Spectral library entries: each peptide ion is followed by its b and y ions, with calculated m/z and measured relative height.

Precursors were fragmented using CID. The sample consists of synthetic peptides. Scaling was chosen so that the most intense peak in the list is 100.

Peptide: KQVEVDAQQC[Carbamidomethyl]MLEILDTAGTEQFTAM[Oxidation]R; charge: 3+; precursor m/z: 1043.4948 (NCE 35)
add_peak(322.1544, 3) "y2"
add_peak(350.1872, 1) "b6++"
add_peak(356.2292, 1) "b3"
add_peak(385.1867, 1) "y6++"
add_peak(393.1915, 15) "y3"
add_peak(485.2718, 4) "b4"
add_peak(494.2391, 28) "y4"
add_peak(500.2318, 1) "y8++"
add_peak(564.2611, 1) "y10++"
add_peak(584.3402, 9) "b5"
add_peak(593.7797, 1) "b10++"
add_peak(614.7850, 2) "y11++"
add_peak(641.3076, 27) "y5"
add_peak(659.2999, 1) "b11++"
add_peak(672.2985, 2) "y12++"
add_peak(699.3672, 8) "b6"
add_peak(715.8420, 3) "b12++"
add_peak(728.8405, 2) "y13++"
add_peak(769.3661, 38) "y6"
add_peak(770.4043, 25) "b7"
add_peak(780.3633, 16) "b13++"
add_peak(785.3825, 2) "y14++"
add_peak(849.9038, 2) "y15++"
add_peak(898.4088, 41) "y7"
add_peak(898.4629, 41) "b8"
add_peak(906.4459, 4) "y16++"
add_peak(971.9661, 9) "y17++"
add_peak(999.4564, 50) "y8"
add_peak(1001.4846, 64) "b17++"
add_peak(1026.5215, 23) "b9"
add_peak(1037.0032, 1) "b18++"
add_peak(1051.9814, 1) "y18++"
add_peak(1056.4779, 100) "y9"
add_peak(1065.5139, 15) "b19++"
add_peak(1116.0107, 11) "y19++"
add_peak(1116.0377, 11) "b20++"
add_peak(1127.5150, 30) "y10"
add_peak(1180.0400, 2) "y20++"
add_peak(1186.5521, 4) "b10"
add_peak(1228.5626, 21) "y11"
add_peak(1273.0720, 2) "y22++"
add_peak(1318.1226, 28) "b23++"
add_peak(1322.6062, 2) "y23++"
add_peak(1343.5896, 27) "y12"
add_peak(1387.1276, 4) "y24++"
add_peak(1404.1649, 8) "b25++"
add_peak(1430.6766, 7) "b12"
add_peak(1436.6617, 1) "y25++"
add_peak(1456.6737, 10) "y13"
add_peak(1559.7192, 6) "b13"
add_peak(1569.7577, 2) "y14"
add_peak(1672.8033, 5) "b14"
add_peak(1698.8003, 1) "y15"
add_peak(1785.8873, 4) "b15"
add_peak(1900.9143, 3) "b16"
add_peak(1942.9249, 1) "y17"

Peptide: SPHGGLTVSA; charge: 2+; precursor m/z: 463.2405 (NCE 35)
add_peak(177.0870, 49) "y2"
add_peak(185.0921, 1) "b2"
add_peak(275.1426, 1) "b6++"
add_peak(276.1554, 5) "y3"
add_peak(322.1510, 2) "b3"
add_peak(325.6665, 1) "b7++"
add_peak(371.1981, 4) "y8++"
add_peak(375.2007, 13) "b8++"
add_peak(377.2031, 4) "y4"
add_peak(379.1725, 1) "b4"
add_peak(418.7167, 90) "b9++"
add_peak(436.1939, 12) "b5"
add_peak(490.2871, 1) "y5"
add_peak(547.3086, 1) "y6"
add_peak(549.2780, 7) "b6"
add_peak(604.3301, 1) "y7"
add_peak(650.3256, 13) "b7"
add_peak(741.3890, 1) "y8"
add_peak(749.3940, 100) "b8"
add_peak(836.4261, 5) "b9"
add_peak(838.4418, 1) "y9"

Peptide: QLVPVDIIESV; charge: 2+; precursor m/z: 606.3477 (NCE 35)
add_peak(205.1183, 22) "y2"
add_peak(242.1499, 9) "b2"
add_peak(334.1609, 17) "y3"
add_peak(341.2183, 44) "b3"
add_peak(438.2711, 1) "b4"
add_peak(447.2449, 74) "y4"
add_peak(537.3395, 13) "b5"
add_peak(560.3290, 19) "y5"
add_peak(652.3665, 9) "b6"
add_peak(675.3560, 13) "y6"
add_peak(765.4505, 100) "b7"
add_peak(871.4771, 86) "y8"
add_peak(878.5346, 53) "b8"
add_peak(970.5455, 2) "y9"
add_peak(1007.5771, 55) "b9"
add_peak(1094.6093, 4) "b10"

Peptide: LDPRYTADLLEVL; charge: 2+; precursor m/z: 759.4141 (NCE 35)
add_peak(229.1183, 1) "b2"
add_peak(231.1703, 2) "y2"
add_peak(326.1711, 1) "b3"
add_peak(360.2129, 2) "y3"
add_peak(373.6952, 1) "b6++"
add_peak(409.2138, 1) "b7++"
add_peak(466.7273, 1) "b8++"
add_peak(473.2970, 1) "y4"
add_peak(482.2722, 1) "b4"
add_peak(523.2693, 5) "b9++"
add_peak(579.8113, 21) "b10++"
add_peak(586.3810, 2) "y5"
add_peak(644.3326, 64) "b11++"
add_peak(645.3355, 29) "b5"
add_peak(645.3586, 29) "y11++"
add_peak(693.8668, 100) "b12++"
add_peak(701.4080, 1) "y6"
add_peak(702.8721, 1) "y12++"
add_peak(746.3832, 1) "b6"
add_peak(772.4451, 1) "y7"
add_peak(817.4203, 4) "b7"
add_peak(873.4928, 1) "y8"
add_peak(932.4472, 4) "b8"
add_peak(1036.5562, 1) "y9"
add_peak(1045.5312, 7) "b9"
add_peak(1158.6154, 10) "b10"
add_peak(1192.6572, 1) "y10"
add_peak(1287.6580, 12) "b11"
add_peak(1289.7100, 1) "y11"
add_peak(1386.7263, 1) "b12"
add_peak(1404.7369, 1) "y12"

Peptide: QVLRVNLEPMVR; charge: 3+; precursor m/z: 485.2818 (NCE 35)
add_peak(175.1190, 1) "y1"
add_peak(203.1176, 1) "y3++"
add_peak(228.1343, 1) "b2"
add_peak(249.1634, 1) "b4++"
add_peak(251.6440, 5) "y4++"
add_peak(274.1874, 1) "y2"
add_peak(298.6976, 1) "b5++"
add_peak(316.1653, 1) "y5++"
add_peak(341.2183, 1) "b3"
add_peak(355.7190, 1) "b6++"
add_peak(405.2278, 1) "y3"
add_peak(412.2610, 1) "b7++"
add_peak(476.7823, 6) "b8++"
add_peak(479.2629, 100) "y8++"
add_peak(497.3195, 1) "b4"
add_peak(502.2806, 16) "y4"
add_peak(525.3087, 1) "b9++"
add_peak(557.3135, 1) "y9++"
add_peak(590.8290, 1) "b10++"
add_peak(596.3879, 2) "b5"
add_peak(613.8555, 8) "y10++"
add_peak(631.3232, 4) "y5"
add_peak(640.3632, 1) "b11++"
add_peak(663.3897, 1) "y11++"
add_peak(710.4308, 3) "b6"
add_peak(744.4073, 3) "y6"
add_peak(823.5148, 3) "b7"
add_peak(858.4502, 1) "y7"
add_peak(952.5574, 1) "b8"
add_peak(957.5186, 1) "y8"

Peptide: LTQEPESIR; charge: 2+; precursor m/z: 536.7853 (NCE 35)
add_peak(175.1190, 3) "y1"
add_peak(215.1390, 8) "b2"
add_peak(288.2030, 2) "y2"
add_peak(301.1689, 19) "y5++"
add_peak(343.1976, 6) "b3"
add_peak(375.2350, 6) "y3"
add_peak(429.7194, 62) "y7++"
add_peak(472.2402, 40) "b4"
add_peak(480.2433, 25) "y8++"
add_peak(504.2776, 2) "y4"
add_peak(569.2930, 1) "b5"
add_peak(601.3304, 100) "y5"
add_peak(698.3356, 2) "b6"
add_peak(730.3730, 44) "y6"
add_peak(785.3676, 1) "b7"
add_peak(858.4316, 42) "y7"
add_peak(898.4517, 3) "b8"
add_peak(959.4792, 3) "y8"

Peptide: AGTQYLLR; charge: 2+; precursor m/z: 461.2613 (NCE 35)
add_peak(175.1190, 32) "y1"
add_peak(230.1135, 19) "b3"
add_peak(288.2030, 52) "y2"
add_peak(346.7081, 8) "y5++"
add_peak(358.1721, 29) "b4"
add_peak(397.2320, 86) "y6++"
add_peak(401.2871, 42) "y3"
add_peak(425.7427, 11) "y7++"
add_peak(521.2354, 16) "b5"
add_peak(564.3504, 100) "y4"
add_peak(634.3195, 26) "b6"
add_peak(692.4090, 33) "y5"
add_peak(747.4036, 32) "b7"
add_peak(793.4567, 11) "y6"
add_peak(850.4781, 3) "y7"

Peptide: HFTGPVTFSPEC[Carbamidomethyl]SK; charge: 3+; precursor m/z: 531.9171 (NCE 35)
add_peak(193.5948, 1) "b3++"
add_peak(222.1055, 1) "b4++"
add_peak(234.1448, 1) "y2"
add_peak(262.1127, 1) "y4++"
add_peak(270.6319, 4) "b5++"
add_peak(285.1346, 2) "b2"
add_peak(310.6391, 15) "y5++"
add_peak(320.1661, 3) "b6++"
add_peak(354.1551, 9) "y6++"
add_peak(370.6899, 20) "b7++"
add_peak(386.1823, 1) "b3"
add_peak(394.1755, 2) "y3"
add_peak(427.6893, 16) "y7++"
add_peak(443.2037, 6) "b4"
add_peak(444.2242, 17) "b8++"
add_peak(478.2131, 22) "y8++"
add_peak(487.7402, 100) "b9++"
add_peak(523.2181, 18) "y4"
add_peak(527.7473, 1) "y9++"
add_peak(540.2565, 1) "b5"
add_peak(576.2737, 1) "y10++"
add_peak(600.7878, 3) "b11++"
add_peak(620.2708, 63) "y5"
add_peak(639.3250, 14) "b6"
add_peak(680.8032, 3) "b12++"
add_peak(707.3029, 29) "y6"
add_peak(724.3192, 4) "b13++"
add_peak(728.8425, 4) "y13++"
add_peak(740.3726, 14) "b7"
add_peak(854.3713, 8) "y7"
add_peak(887.4410, 5) "b8"
add_peak(955.4189, 2) "y8"
add_peak(974.4730, 5) "b9"
add_peak(1054.4874, 1) "y9"
add_peak(1071.5258, 1) "b10"

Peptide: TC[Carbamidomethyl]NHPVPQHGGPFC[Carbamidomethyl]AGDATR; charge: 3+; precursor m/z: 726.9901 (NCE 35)
add_peak(257.0974, 1) "b4++"
add_peak(260.1297, 1) "y5++"
add_peak(262.0856, 3) "b2"
add_peak(276.1666, 1) "y2"
add_peak(347.2037, 12) "y3"
add_peak(355.1580, 3) "b6++"
add_peak(376.1285, 2) "b3"
add_peak(449.1978, 3) "y8++"
add_peak(462.2307, 1) "y4"
add_peak(497.7242, 9) "y9++"
add_peak(513.1874, 21) "b4"
add_peak(519.2521, 12) "y5"
add_peak(526.2349, 5) "y10++"
add_peak(536.2431, 12) "b9++"
add_peak(554.7457, 6) "y11++"
add_peak(564.7538, 21) "b10++"
add_peak(590.2892, 12) "y6"
add_peak(593.2645, 14) "b11++"
add_peak(610.2402, 6) "b5"
add_peak(623.2751, 23) "y12++"
add_peak(687.3044, 6) "y13++"
add_peak(709.3086, 100) "b6"
add_peak(715.3251, 15) "b13++"
add_peak(735.8307, 42) "y14++"
add_peak(750.3199, 13) "y7"
add_peak(785.3650, 7) "y15++"
add_peak(795.3405, 9) "b14++"
add_peak(806.3614, 1) "b7"
add_peak(830.8590, 9) "b15++"
add_peak(833.8914, 82) "y16++"
add_peak(859.3698, 4) "b16++"
add_peak(897.3883, 5) "y8"
add_peak(902.4208, 7) "y17++"
add_peak(916.8832, 24) "b17++"
add_peak(934.4200, 20) "b8"
add_peak(952.4018, 4) "b18++"
add_peak(959.4423, 11) "y18++"
add_peak(994.4411, 21) "y9"
add_peak(1002.9256, 6) "b19++"
add_peak(1039.4576, 1) "y19++"
add_peak(1051.4625, 21) "y10"
add_peak(1071.4789, 9) "b9"
add_peak(1108.4840, 40) "y11"
add_peak(1128.5004, 1) "b10"
add_peak(1185.5219, 3) "b11"
add_peak(1245.5430, 5) "y12"
add_peak(1282.5746, 1) "b12"
add_peak(1429.6429, 1) "b13"
add_peak(1470.6543, 1) "y14"

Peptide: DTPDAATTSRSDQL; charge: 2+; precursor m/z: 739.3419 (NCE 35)
add_peak(217.0819, 1) "b2"
add_peak(260.1605, 2) "y2"
add_peak(314.1347, 1) "b3"
add_peak(375.1874, 1) "y3"
add_peak(429.1616, 1) "b4"
add_peak(454.2276, 1) "y8++"
add_peak(462.2195, 2) "y4"
add_peak(500.1987, 3) "b5"
add_peak(508.7358, 1) "b10++"
add_peak(525.2647, 1) "y10++"
add_peak(552.2518, 1) "b11++"
add_peak(571.2358, 6) "b6"
add_peak(618.3206, 9) "y5"
add_peak(631.3046, 100) "y12++"
add_peak(672.2835, 4) "b7"
add_peak(673.7946, 29) "b13++"
add_peak(681.8284, 2) "y13++"
add_peak(705.3526, 8) "y6"
add_peak(773.3312, 4) "b8"
add_peak(806.4003, 10) "y7"
add_peak(860.3632, 3) "b9"
add_peak(907.4479, 14) "y8"
add_peak(978.4850, 9) "y9"
add_peak(1016.4644, 7) "b10"
add_peak(1049.5222, 3) "y10"
add_peak(1103.4963, 3) "b11"
add_peak(1164.5491, 1) "y11"
add_peak(1218.5233, 6) "b12"
add_peak(1261.6019, 2) "y12"

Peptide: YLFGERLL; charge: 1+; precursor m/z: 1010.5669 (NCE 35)
add_peak(401.2871, 21) "y3"
add_peak(424.2231, 3) "b3"
add_peak(481.2445, 2) "b4"
add_peak(530.3297, 2) "y4"
add_peak(587.3511, 6) "y5"
add_peak(610.2871, 5) "b5"
add_peak(734.4196, 9) "y6"
add_peak(766.3882, 100) "b6"
add_peak(847.5036, 5) "y7"
add_peak(879.4723, 33) "b7"

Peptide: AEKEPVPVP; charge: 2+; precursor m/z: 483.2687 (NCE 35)
add_peak(201.0870, 12) "b2"
add_peak(215.1390, 1) "y2"
add_peak(278.1423, 1) "b5++"
add_peak(312.1918, 21) "y3"
add_peak(329.1819, 2) "b3"
add_peak(376.2029, 13) "b7++"
add_peak(383.2289, 5) "y7++"
add_peak(411.2602, 2) "y4"
add_peak(425.7371, 69) "b8++"
add_peak(447.7502, 4) "y8++"
add_peak(458.2245, 3) "b4"
add_peak(508.3130, 2) "y5"
add_peak(555.2773, 1) "b5"
add_peak(637.3555, 2) "y6"
add_peak(654.3457, 34) "b6"
add_peak(751.3985, 2) "b7"
add_peak(765.4505, 24) "y7"
add_peak(850.4669, 100) "b8"
add_peak(894.4931, 1) "y8"

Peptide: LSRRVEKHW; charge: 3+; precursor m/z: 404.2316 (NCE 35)
add_peak(201.1234, 1) "b2"
add_peak(205.0972, 26) "y1"
add_peak(257.1664, 2) "b4++"
add_peak(300.1505, 1) "y4++"
add_peak(342.1561, 28) "y2"
add_peak(349.6847, 2) "y5++"
add_peak(357.2245, 1) "b3"
add_peak(371.2219, 7) "b6++"
add_peak(427.7352, 9) "y6++"
add_peak(435.2694, 100) "b7++"
add_peak(470.2510, 1) "y3"
add_peak(503.7989, 83) "b8++"
add_peak(505.7858, 1) "y7++"
add_peak(513.3256, 77) "b4"
add_peak(549.3018, 1) "y8++"
add_peak(599.2936, 1) "y4"
add_peak(612.3940, 1) "b5"
add_peak(698.3621, 1) "y5"
add_peak(741.4366, 2) "b6"
add_peak(854.4631, 1) "y6"
add_peak(869.5316, 2) "b7"
add_peak(1010.5643, 1) "y7"

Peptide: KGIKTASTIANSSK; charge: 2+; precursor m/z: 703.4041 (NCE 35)
add_peak(234.1448, 9) "y2"
add_peak(299.2078, 13) "b3"
add_peak(321.1768, 34) "y3"
add_peak(427.3027, 34) "b4"
add_peak(435.2198, 16) "y4"
add_peak(506.2569, 19) "y5"
add_peak(554.3038, 20) "y11++"
add_peak(599.3875, 16) "b6"
add_peak(610.8459, 17) "y12++"
add_peak(619.3409, 14) "y6"
add_peak(630.3513, 48) "b13++"
add_peak(639.3566, 76) "y13++"
add_peak(686.4196, 100) "b7"
add_peak(720.3887, 11) "y7"
add_peak(787.4672, 8) "b8"
add_peak(807.4207, 32) "y8"
add_peak(878.4578, 51) "y9"
add_peak(900.5513, 28) "b9"
add_peak(971.5884, 41) "b10"
add_peak(979.5055, 87) "y10"
add_peak(1085.6313, 14) "b11"
add_peak(1107.6005, 28) "y11"
add_peak(1172.6633, 8) "b12"
add_peak(1220.6844, 4) "y12"
add_peak(1259.6954, 14) "b13"
add_peak(1277.7059, 17) "y13"